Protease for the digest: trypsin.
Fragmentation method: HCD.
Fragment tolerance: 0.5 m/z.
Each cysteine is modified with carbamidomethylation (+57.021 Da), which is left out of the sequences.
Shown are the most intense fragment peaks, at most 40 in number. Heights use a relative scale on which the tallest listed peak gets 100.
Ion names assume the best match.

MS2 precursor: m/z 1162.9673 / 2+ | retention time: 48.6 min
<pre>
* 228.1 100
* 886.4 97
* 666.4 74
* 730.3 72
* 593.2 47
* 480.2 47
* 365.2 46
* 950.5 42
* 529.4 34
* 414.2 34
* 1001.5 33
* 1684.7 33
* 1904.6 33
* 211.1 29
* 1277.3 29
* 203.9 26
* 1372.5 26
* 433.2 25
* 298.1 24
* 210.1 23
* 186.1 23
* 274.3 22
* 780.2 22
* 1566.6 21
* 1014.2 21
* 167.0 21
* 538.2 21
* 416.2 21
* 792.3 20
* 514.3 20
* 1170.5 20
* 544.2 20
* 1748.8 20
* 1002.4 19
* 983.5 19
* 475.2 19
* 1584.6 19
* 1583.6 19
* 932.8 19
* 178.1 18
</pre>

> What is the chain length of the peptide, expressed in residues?
Residues: 19.

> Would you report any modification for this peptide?
Yes, it carries oxidation on M17.

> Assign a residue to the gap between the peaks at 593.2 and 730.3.
The spacing of 137.1 matches histidine (H), whose residue mass is 137.1.

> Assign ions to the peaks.
210.1 b2-H2O, 211.1 b2-NH3, 228.1 b2, 365.2 y3, 414.2 b4, 480.2 y4, 593.2 y5, 730.3 y6, 950.5 y8, 1372.5 y11

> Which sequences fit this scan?
VQEGYTCDCFDGYHLDM(ox)AK (very high)

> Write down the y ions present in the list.
y3, y4, y5, y6, y8 and y11.

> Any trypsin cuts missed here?
No site was missed.